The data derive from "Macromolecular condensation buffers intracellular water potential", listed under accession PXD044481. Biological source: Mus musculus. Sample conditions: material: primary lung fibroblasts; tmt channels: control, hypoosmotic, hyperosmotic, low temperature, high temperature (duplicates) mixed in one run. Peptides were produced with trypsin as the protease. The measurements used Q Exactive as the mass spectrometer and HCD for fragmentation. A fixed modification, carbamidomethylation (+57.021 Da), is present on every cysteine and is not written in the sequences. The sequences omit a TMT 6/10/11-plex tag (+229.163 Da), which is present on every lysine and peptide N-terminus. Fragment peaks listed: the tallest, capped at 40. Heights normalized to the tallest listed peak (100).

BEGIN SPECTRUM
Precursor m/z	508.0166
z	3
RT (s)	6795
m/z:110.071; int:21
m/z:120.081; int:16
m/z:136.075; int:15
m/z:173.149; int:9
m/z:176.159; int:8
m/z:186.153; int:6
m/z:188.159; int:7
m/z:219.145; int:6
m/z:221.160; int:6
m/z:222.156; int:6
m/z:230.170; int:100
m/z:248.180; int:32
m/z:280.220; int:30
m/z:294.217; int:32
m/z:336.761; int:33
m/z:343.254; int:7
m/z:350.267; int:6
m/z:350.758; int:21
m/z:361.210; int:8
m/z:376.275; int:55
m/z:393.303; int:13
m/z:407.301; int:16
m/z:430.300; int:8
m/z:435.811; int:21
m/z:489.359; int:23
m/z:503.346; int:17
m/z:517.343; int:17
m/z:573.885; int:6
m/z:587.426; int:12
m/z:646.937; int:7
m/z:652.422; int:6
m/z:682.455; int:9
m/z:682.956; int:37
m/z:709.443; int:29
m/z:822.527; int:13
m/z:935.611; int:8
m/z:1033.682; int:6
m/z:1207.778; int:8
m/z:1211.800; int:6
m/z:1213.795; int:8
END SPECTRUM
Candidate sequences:
#1 KILGYIK 0.60
#2 KLLGYLK 0.35
Measured neutral mass: 1521.028 Da
Ion assignments (first sequence):
| m/z | ion |
|---|---|
| 136.075 | imm Y |
| 230.170 | cleaved tag |
| 294.217 | b1++ |
| 350.758 | b2++ |
| 376.275 | y1 |
| 407.301 | b3++ |
| 435.811 | b4++ |
| 489.359 | y2 |
| 517.343 | b5++ |
| 573.885 | b6++ |
| 587.426 | b1 |
| 652.422 | y3 |
| 709.443 | y4 |
| 822.527 | y5 |
| 935.611 | y6 |
| 1033.682 | b5 |